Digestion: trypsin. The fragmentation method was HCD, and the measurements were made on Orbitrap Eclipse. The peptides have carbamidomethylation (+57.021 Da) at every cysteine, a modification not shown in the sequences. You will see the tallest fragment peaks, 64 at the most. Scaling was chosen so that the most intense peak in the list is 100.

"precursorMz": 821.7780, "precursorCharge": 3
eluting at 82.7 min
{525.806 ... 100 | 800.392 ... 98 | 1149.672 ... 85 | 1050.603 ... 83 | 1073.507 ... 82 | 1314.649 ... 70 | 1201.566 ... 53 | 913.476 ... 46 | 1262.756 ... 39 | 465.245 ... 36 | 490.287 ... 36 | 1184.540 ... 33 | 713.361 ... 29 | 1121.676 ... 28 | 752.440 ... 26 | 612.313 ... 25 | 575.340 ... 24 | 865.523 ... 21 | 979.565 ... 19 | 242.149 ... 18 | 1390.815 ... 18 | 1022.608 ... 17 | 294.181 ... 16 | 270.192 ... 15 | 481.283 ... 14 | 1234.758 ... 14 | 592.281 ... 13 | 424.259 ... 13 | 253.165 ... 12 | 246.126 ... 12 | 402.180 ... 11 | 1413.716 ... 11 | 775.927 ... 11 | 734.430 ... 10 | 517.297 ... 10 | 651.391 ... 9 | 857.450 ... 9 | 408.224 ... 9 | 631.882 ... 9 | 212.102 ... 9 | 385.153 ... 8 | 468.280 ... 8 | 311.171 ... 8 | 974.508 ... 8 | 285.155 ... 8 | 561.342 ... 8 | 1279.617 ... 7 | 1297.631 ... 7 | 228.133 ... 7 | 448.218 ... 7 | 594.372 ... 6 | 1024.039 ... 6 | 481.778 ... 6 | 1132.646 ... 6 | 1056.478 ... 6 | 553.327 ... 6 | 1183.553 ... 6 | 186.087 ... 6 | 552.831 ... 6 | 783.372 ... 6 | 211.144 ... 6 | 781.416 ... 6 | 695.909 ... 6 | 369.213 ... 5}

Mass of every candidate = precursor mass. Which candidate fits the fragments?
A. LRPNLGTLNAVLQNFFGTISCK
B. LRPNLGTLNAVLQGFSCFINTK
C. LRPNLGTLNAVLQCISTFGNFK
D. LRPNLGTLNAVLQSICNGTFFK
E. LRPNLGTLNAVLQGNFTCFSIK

Which one? C, LRPNLGTLNAVLQCISTFGNFK. Match counts for b and y ions: 20 for A, 20 for B, 28 for C, 22 for D and 20 for E.

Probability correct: 99%
Explained peaks:
186.087  int(NA)
212.102  int(PN)
228.133  int(NL)
242.149  int(LQ)
253.165  b2-NH3
270.192  b2
285.155  int(NLG)
294.181  y2
402.180  int(LQC)
408.224  y3
424.259  b8-H2O++
448.218  y4-NH3
465.245  y4
481.283  b4
481.778  b9-NH3++
490.287  b9++
517.297  b10-NH3++
525.806  b10++
575.340  b11++
592.281  y10-H2O++
594.372  b5
612.313  y5
631.882  b12++
651.391  b6
695.909  b13++
713.361  y6
734.430  b7-H2O
752.440  b7
775.927  b14++
783.372  y7-NH3
800.392  y7
865.523  b8
913.476  y8
979.565  b9
1022.608  a10
1050.603  b10
1056.478  y9-NH3
1073.507  y9
1121.676  a11
1132.646  b11-NH3
1149.672  b11
1183.553  y10-H2O
1184.540  y10-NH3
1201.566  y10
1234.758  a12
1262.756  b12
1297.631  y11-NH3
1314.649  y11
1390.815  b13
1413.716  y12